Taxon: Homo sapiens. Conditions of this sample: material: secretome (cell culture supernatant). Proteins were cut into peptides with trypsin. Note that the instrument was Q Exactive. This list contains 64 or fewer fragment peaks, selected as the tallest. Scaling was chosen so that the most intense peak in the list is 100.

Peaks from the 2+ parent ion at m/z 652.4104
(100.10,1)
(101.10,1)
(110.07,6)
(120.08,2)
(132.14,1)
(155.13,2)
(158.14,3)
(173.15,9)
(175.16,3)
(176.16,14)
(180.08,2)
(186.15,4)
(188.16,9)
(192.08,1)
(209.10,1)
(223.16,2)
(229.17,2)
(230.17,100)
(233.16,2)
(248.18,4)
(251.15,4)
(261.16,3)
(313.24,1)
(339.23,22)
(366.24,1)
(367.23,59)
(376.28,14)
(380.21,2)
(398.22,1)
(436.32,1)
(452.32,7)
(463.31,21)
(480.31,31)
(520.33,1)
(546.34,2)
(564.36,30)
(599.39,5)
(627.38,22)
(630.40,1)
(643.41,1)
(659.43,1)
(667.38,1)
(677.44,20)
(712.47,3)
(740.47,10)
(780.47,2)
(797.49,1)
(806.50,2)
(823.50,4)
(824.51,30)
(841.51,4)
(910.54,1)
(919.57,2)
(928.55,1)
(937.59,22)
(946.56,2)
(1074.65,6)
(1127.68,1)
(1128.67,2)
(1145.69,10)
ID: [+229.1629]-HLFLTSK[+229.1629]
Est. probability: 99%
Modifications: a TMT 6/10/11-plex tag on the N-terminus and a TMT 6/10/11-plex tag on K7
Monoisotopic mass: 1302.8066 Da
Mass error: -0.2 ppm
Matched intensity: 81%
Cleavages seen: 6 of 6
Species: Homo sapiens
Neutral mass: 1302.806 Da
Peak labels:
(100.10,1) = ?
(101.10,1) = ?
(110.07,6) = imm H
(120.08,2) = imm F
(132.14,1) = ?
(155.13,2) = ?
(158.14,3) = ?
(173.15,9) = ?
(175.16,3) = ?
(176.16,14) = ?
(180.08,2) = ?
(186.15,4) = ?
(188.16,9) = ?
(192.08,1) = ?
(209.10,1) = ?
(223.16,2) = ?
(229.17,2) = ?
(230.17,100) = tag ion
(233.16,2) = int. LF-CO
(248.18,4) = ?
(251.15,4) = ?
(261.16,3) = int. LF
(313.24,1) = ?
(339.23,22) = a1
(366.24,1) = ?
(367.23,59) = b1
(376.28,14) = y1
(380.21,2) = ?
(398.22,1) = ?
(436.32,1) = ?
(452.32,7) = a2
(463.31,21) = y2
(480.31,31) = b2
(520.33,1) = ?
(546.34,2) = y3-H2O
(564.36,30) = y3
(599.39,5) = a3
(627.38,22) = b3
(630.40,1) = ?
(643.41,1) = precursor-H2O++
(659.43,1) = y4-H2O
(667.38,1) = ?
(677.44,20) = y4
(712.47,3) = a4
(740.47,10) = b4
(780.47,2) = ?
(797.49,1) = ?
(806.50,2) = y5-H2O
(823.50,4) = b5-H2O
(824.51,30) = y5
(841.51,4) = b5
(910.54,1) = b6-H2O
(919.57,2) = ?
(928.55,1) = b6
(937.59,22) = y6
(946.56,2) = ?
(1074.65,6) = ?
(1127.68,1) = ?
(1128.67,2) = ?
(1145.69,10) = ?